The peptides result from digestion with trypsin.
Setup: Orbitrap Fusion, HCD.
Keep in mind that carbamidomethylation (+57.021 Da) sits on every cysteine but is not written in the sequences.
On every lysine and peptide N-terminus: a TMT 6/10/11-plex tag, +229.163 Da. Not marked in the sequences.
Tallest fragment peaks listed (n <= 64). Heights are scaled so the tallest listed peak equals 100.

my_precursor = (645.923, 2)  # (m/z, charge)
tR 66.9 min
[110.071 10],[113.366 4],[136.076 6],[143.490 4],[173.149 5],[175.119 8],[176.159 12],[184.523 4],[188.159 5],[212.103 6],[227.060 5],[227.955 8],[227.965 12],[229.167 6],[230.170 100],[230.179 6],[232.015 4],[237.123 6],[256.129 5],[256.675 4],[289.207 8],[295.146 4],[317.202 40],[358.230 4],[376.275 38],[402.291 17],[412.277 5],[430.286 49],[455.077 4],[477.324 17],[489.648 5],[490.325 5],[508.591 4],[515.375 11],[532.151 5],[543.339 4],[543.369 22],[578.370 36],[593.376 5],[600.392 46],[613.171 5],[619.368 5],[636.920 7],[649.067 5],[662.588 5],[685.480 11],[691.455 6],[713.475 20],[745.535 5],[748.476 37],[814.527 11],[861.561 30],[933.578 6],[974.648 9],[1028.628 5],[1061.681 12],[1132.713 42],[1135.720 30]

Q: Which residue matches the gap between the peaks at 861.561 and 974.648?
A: The two peaks differ by 113.087; this matches leucine or isoleucine (L/I), residue mass 113.084.

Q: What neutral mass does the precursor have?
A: Result 1289.831 Da; calc: (m/z − 1.00728) × 2.

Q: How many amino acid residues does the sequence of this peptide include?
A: Its length is 8 residues.

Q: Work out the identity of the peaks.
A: 230.170: cleaved tag, 430.286: b2+, 600.392: b4+, 317.202: b1+, 376.275: y1+, 748.476: y5+, 578.370: y3+, 861.561: y6+, 543.369: b3+, 713.475: b5+, 402.291: a2+, 477.324: y2+, 814.527: b6+, 515.375: a3+, 685.480: a5+, 974.648: y7+, 289.207: a1+, 636.920: prec-H2O++, 691.455: y4+, 412.277: b2-H2O+

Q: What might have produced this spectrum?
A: SLLGITTK
How sure: confident, 99%

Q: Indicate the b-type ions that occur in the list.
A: b1, b2, b3, b4, b5 and b6.